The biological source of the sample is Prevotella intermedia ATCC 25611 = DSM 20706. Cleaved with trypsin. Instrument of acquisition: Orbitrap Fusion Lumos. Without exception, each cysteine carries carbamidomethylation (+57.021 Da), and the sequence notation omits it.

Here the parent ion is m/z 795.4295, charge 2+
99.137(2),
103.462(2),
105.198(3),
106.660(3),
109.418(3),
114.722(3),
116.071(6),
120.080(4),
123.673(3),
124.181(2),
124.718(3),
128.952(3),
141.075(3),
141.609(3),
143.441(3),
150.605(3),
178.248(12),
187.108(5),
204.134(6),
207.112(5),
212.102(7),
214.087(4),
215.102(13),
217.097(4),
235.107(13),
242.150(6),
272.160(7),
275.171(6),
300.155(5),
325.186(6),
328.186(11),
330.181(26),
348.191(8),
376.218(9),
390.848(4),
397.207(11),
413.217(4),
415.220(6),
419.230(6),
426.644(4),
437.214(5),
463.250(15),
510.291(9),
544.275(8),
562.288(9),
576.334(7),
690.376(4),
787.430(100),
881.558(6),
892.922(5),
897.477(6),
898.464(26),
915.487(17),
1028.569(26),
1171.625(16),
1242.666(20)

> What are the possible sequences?
FTIAELQPNISTAGK [confident, 99%]

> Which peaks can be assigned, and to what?
y8 787.430 | y10 1028.569 | y9-NH3 898.464 | y9 915.487 | y5 463.250 | b5 562.288 | y4 376.218 | b5-H2O 544.275 | int(PN) 212.102 | y6 576.334 | int(PNI) 325.186 | y2 204.134 | int(LQ) 242.150 | y3 275.171 | y9-H2O 897.477 | int(TIAE) 415.220 | y2-NH3 187.108 | y7 690.376 | imm(F) 120.080

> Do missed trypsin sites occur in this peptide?
No, none.